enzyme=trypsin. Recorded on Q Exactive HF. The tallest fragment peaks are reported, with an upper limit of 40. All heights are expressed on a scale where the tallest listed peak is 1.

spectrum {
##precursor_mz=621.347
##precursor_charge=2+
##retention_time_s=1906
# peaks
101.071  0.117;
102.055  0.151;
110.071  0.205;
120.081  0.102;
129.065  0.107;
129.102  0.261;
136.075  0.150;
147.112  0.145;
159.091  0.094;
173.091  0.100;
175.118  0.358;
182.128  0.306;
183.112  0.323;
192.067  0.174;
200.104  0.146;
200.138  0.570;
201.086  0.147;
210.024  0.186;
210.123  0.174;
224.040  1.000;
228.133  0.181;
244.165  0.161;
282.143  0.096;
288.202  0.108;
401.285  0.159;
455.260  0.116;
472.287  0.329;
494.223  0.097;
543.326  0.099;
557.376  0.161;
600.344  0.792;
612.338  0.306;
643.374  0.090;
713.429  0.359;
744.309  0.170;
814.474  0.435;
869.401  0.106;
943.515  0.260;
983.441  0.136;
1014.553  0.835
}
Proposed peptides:
- QVAETLGAPLSR	99%
Formula: C53H92N16O18
Matched intensity: 56%
Backbone bonds with an ion: 8 of 11
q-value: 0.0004
Residues whose order the peaks leave open: Q1-V2, P9-S11
Peak labels: y10 at 1014.55, y6 at 600.34, a2 at 200.14, y8 at 814.47, y7 at 713.43, y1 at 175.12, y4 at 472.29, precursor-18(2+) at 612.34, y9 at 943.52, b2 at 228.13, b2-18 at 210.12, immonium E at 102.06, AE internal at 201.09, a1 at 101.07, y4-17 at 455.26, GA internal at 129.07, AE-28 internal at 173.09, y5 at 543.33, b3-17 at 282.14